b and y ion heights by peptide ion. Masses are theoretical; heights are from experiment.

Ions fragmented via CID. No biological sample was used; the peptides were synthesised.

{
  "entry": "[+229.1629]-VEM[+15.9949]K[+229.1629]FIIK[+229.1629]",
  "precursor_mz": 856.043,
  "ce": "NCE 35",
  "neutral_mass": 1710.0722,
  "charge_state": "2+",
  "ions": {"329.239": [16, "b1"],"375.260": [5, "y4^2"],"376.276": [100, "y1"],"458.281": [28, "b2"],"481.791": [2, "b4^2"],"489.360": [56, "y2"],"553.889": [10, "y5^2"],"555.325": [7, "b5^2"],"602.444": [24, "y3"],"605.317": [7, "b3"],"611.867": [16, "b6^2"],"627.406": [36, "y6^2"],"668.409": [31, "b7^2"],"691.928": [23, "y7^2"],"749.512": [34, "y4"],"962.575": [10, "b4"],"1106.770": [17, "y5"],"1109.643": [17, "b5"],"1222.727": [34, "b6"],"1253.806": [15, "y6"],"1335.811": [54, "b7"],"1382.848": [11, "y7"]}
}

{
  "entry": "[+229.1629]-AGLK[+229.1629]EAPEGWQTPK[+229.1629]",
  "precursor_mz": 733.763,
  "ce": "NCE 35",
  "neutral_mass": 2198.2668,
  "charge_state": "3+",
  "ions": {"301.207": [6, "b1"],"358.229": [3, "b2"],"376.276": [22, "y1"],"414.789": [10, "b4^2"],"444.761": [1, "y5^2"],"471.313": [4, "b3"],"473.328": [100, "y2"],"479.310": [60, "b5^2"],"514.829": [79, "b6^2"],"563.355": [4, "b7^2"],"574.376": [33, "y3"],"586.319": [19, "y8^2"],"621.838": [1, "y9^2"],"627.877": [64, "b8^2"],"656.387": [29, "b9^2"],"686.359": [3, "y10^2"],"702.435": [21, "y4"],"749.427": [38, "b10^2"],"813.456": [61, "b11^2"],"828.571": [3, "b4"],"863.980": [46, "b12^2"],"864.988": [39, "y11^2"],"888.514": [9, "y5"],"912.506": [2, "b13^2"],"921.530": [6, "y12^2"],"945.536": [29, "y6"],"950.041": [19, "y13^2"],"957.613": [9, "b5"],"1028.651": [24, "b6"],"1074.578": [2, "y7"],"1171.631": [27, "y8"],"1242.668": [10, "y9"],"1254.746": [3, "b8"],"1311.767": [5, "b9"],"1371.711": [2, "y10"],"1497.847": [2, "b10"],"1625.905": [1, "b11"],"1726.953": [1, "b12"]}
}

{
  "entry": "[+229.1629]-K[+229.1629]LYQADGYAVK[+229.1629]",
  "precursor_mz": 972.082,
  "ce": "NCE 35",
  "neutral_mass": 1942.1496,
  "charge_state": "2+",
  "ions": {"376.276": [18, "y1"],"475.344": [9, "y2"],"531.839": [2, "b5^2"],"546.381": [9, "y3"],"587.428": [17, "b1"],"589.353": [3, "b6^2"],"617.863": [2, "b7^2"],"699.395": [6, "b8^2"],"700.512": [9, "b2"],"709.445": [3, "y4"],"734.914": [7, "b9^2"],"766.466": [97, "y5"],"784.448": [7, "b10^2"],"863.576": [11, "b3"],"881.493": [10, "y6"],"952.530": [10, "y7"],"991.634": [9, "b4"],"1062.671": [10, "b5"],"1080.589": [8, "y8"],"1177.698": [100, "b6"],"1234.720": [2, "b7"],"1243.652": [11, "y9"],"1356.736": [14, "y10"],"1397.783": [10, "b8"],"1468.820": [14, "b9"],"1567.888": [22, "b10"]}
}

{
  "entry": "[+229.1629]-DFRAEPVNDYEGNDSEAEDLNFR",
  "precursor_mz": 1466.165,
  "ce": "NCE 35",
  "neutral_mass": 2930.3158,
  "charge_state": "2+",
  "ions": {"549.314": [9, "y4"],"664.341": [3, "y5"],"848.446": [5, "b5"],"864.421": [2, "y7"],"1044.568": [1, "b7"],"1080.496": [27, "y9"],"1192.012": [1, "b19^2"],"1195.523": [2, "y10"],"1220.536": [1, "y21^2"],"1273.637": [24, "b9"],"1294.070": [100, "y22^2"],"1309.566": [1, "y11"],"1366.587": [11, "y12"],"1379.109": [2, "b22^2"],"1436.701": [6, "b10"],"1565.743": [8, "b11"],"1622.765": [1, "b12"],"1658.693": [31, "y14"],"1851.835": [18, "b14"]}
}

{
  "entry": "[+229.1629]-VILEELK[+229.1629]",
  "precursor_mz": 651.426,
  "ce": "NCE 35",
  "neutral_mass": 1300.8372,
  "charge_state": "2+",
  "ions": {"329.239": [59, "b1"],"376.276": [38, "y1"],"442.323": [54, "b2"],"489.360": [48, "y2"],"555.407": [37, "b3"],"618.402": [48, "y3"],"684.449": [39, "b4"],"747.445": [55, "y4"],"813.492": [52, "b5"],"860.529": [81, "y5"],"926.576": [29, "b6"],"973.613": [100, "y6"]}
}

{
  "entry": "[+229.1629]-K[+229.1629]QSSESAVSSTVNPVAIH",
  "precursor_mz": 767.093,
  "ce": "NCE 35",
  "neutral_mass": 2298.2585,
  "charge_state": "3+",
  "ions": {"269.161": [4, "y2"],"340.198": [4, "y3"],"401.763": [1, "b3^2"],"509.800": [6, "b5^2"],"536.319": [7, "y5"],"553.316": [6, "b6^2"],"587.428": [2, "b1"],"588.835": [28, "b7^2"],"638.369": [36, "b8^2"],"650.362": [6, "y6"],"681.885": [20, "b9^2"],"715.487": [4, "b2"],"725.401": [8, "b10^2"],"749.430": [6, "y7"],"775.925": [10, "b11^2"],"825.459": [12, "b12^2"],"850.478": [2, "y8"],"882.481": [100, "b13^2"],"931.007": [7, "b14^2"],"937.510": [5, "y9"],"980.541": [25, "b15^2"],"1016.060": [50, "b16^2"],"1018.593": [3, "b5"],"1024.542": [8, "y10"],"1072.602": [39, "b17^2"],"1123.611": [2, "y11"],"1176.662": [2, "b7"],"1275.731": [2, "b8"],"1281.680": [1, "y13"],"1649.911": [1, "b12"],"1763.954": [1, "b13"]}
}